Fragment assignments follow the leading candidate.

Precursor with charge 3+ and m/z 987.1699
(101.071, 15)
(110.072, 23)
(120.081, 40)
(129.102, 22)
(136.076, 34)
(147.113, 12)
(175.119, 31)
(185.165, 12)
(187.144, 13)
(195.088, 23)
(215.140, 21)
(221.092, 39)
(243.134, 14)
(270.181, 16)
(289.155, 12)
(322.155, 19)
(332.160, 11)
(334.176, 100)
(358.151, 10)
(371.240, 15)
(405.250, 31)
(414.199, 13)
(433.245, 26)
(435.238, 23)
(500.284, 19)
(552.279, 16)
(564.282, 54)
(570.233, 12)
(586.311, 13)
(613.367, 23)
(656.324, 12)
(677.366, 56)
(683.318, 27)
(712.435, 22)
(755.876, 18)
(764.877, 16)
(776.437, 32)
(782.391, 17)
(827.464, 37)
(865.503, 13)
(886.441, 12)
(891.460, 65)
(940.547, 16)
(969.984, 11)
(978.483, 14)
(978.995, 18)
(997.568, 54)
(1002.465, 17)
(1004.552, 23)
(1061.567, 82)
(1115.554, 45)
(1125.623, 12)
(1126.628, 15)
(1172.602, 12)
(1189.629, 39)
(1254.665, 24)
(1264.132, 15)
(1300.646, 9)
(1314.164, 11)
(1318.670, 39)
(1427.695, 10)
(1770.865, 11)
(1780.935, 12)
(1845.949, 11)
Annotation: Imm-Q at 101.071 | Imm-H at 110.072 | Imm-Y at 136.076 | y1 at 175.119 | internal-TL-CO at 187.144 | internal-TL at 215.140 | b2 at 221.092 | internal-LE at 243.134 | internal-GLV at 270.181 | y2 at 322.155 | b3 at 334.176 | y3-CH4SO at 371.240 | a4 at 405.250 | internal-PSQT at 414.199 | b4 at 433.245 | y3 at 435.238 | y4-CH4SO at 500.284 | b5 at 564.282 | y10-H2O++ at 586.311 | y5-CH4SO at 613.367 | internal-PSQTLE at 656.324 | y5 at 677.366 | y6-CH4SO at 712.435 | b14-H2O++ at 755.876 | b14++ at 764.877 | y6 at 776.437 | y7-CH4SO at 827.464 | y7 at 891.460 | y8-CH4SO at 940.547 | b18++ at 978.483 | y9-CH4SO at 997.568 | b9 at 1002.465 | y8 at 1004.552 | y9 at 1061.567 | b10 at 1115.554 | y10-CH4SO at 1125.623 | y10-CH4SO isotope at 1126.628 | y10-NH3 at 1172.602 | y10 at 1189.629 | y11-CH4SO at 1254.665 | y22++ at 1264.132 | y11-H2O at 1300.646 | y11 at 1318.670 | b13 at 1427.695 | b16 at 1770.865 | y16-CH4SO at 1780.935
What it could be:
1. YGLVMTEAHLPSQTLEQGLDVLEIM[Oxidation]R [99%]
PTMs: oxidation on M25 | Chemical formula: C129H211N33O42S2 | Monoisotopic mass: 2958.4831 Da | Precursor error: +1.6 ppm | Intensity explained: 81% | From protein: WASH complex subunit 4 (WASHC4, Q2M389) | Protein positions: 762-787 | Organism: Homo sapiens

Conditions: Sample source (organism): Homo sapiens. Sample details: material: kidney tissue; method: LC-MS/MS, Q Exactive HF. The protease here was trypsin. Fragment ions were generated by HCD.